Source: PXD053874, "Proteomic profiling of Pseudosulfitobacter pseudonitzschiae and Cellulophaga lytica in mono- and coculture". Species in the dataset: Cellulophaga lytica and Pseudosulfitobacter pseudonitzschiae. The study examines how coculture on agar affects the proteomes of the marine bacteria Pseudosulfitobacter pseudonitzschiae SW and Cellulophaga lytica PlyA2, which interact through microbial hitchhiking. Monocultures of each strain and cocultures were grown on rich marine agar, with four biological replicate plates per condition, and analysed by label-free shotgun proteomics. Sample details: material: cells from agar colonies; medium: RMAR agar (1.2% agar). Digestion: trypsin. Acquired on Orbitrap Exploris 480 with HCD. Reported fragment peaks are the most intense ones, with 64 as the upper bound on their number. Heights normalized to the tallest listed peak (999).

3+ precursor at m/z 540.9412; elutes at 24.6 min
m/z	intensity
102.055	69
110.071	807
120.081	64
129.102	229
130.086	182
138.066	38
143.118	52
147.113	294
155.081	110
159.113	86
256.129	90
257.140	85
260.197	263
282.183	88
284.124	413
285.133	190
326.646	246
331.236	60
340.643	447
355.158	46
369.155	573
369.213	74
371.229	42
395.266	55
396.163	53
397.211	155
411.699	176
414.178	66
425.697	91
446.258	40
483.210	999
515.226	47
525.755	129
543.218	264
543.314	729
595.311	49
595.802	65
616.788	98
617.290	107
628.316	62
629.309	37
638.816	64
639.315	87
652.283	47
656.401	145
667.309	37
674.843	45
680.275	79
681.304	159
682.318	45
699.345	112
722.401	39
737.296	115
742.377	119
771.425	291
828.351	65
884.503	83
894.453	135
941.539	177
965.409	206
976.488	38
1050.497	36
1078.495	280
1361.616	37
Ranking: {"HFEEHGIDIPGEIK": "99%"}
Modified residues: none
Chemical formula: C73H109N19O23
Theoretical neutral mass: 1619.7944 Da
Mass error: +4.6 ppm
Matched intensity: 81%
Bond coverage: 13 of 13
From protein: Dihydrolipoyl dehydrogenase (Celly_3023, F0RCV8)
Peak labels:
mz,ion
147.11,y1
260.20,y2
446.26,y4
543.31,y5
656.40,y6
771.43,y7
884.50,y8
941.54,y9
742.38,y13++
285.13,b2
414.18,b3
543.22,b4
680.28,b5
340.64,b5++
737.30,b6
369.16,b6++
425.70,b7++
965.41,b8
483.21,b8++
1078.50,b9
616.79,b11++
1361.62,b12
681.30,b12++
129.10,y1-H2O
130.09,y1-NH3
371.23,y3-H2O
595.31,y11-H2O++
595.80,y11-NH3++
396.16,b3-H2O
257.14,a2
515.23,a4
652.28,a5
1050.50,a9
155.08,PG internal
284.12,PGE internal
397.21,IPGE internal
102.06,immonium E
110.07,immonium H
120.08,immonium F
617.29,b11++ M+1